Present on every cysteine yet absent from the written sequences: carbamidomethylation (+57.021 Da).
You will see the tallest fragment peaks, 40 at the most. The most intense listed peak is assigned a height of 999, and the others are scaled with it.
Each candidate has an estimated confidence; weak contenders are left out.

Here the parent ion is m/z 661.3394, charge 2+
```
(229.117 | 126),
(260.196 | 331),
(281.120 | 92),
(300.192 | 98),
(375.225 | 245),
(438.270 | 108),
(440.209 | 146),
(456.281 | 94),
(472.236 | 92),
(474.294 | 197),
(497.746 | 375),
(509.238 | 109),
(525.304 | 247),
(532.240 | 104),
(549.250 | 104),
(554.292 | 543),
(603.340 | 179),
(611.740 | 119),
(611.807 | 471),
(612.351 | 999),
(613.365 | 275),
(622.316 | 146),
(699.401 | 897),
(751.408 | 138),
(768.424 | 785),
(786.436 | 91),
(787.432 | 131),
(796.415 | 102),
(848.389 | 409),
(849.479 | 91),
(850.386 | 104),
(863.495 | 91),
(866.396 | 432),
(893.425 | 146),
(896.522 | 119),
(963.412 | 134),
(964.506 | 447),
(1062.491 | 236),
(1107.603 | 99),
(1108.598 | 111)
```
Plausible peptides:
* VDLKS[Phospho]PQVDIK (99%)
Modifications: phosphorylation on S5; Calculated mass: 1320.6690 Da; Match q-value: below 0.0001; Protein match: Protein AHNAK2 (AHNAK2, Q8IVF2); Residues: 3404-3414; Organism: Homo sapiens; Order not shown by the fragments: P6-Q7, I10-K11
Matched peaks: y2 (260.196); y3 (375.225); y4 (474.294); y6 (699.401); y7 (866.396); y8^2 (497.746); y9^2 (554.292); y10^2 (611.807); b4 (456.281); b7 (848.389); b9 (1062.491); y7-H3PO4 (768.424); y8-H3PO4 (896.522); b4-H2O (438.270); b5-H3PO4 (525.304); b8-H3PO4 (849.479); b9-H3PO4 (964.506); a3 (300.192); prec-H3PO4^2 (612.351); int. DL (229.117)

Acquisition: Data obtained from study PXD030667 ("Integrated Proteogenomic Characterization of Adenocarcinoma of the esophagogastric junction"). Organism of origin: Homo sapiens. Proteins were cut into peptides with trypsin. Run on autoflex.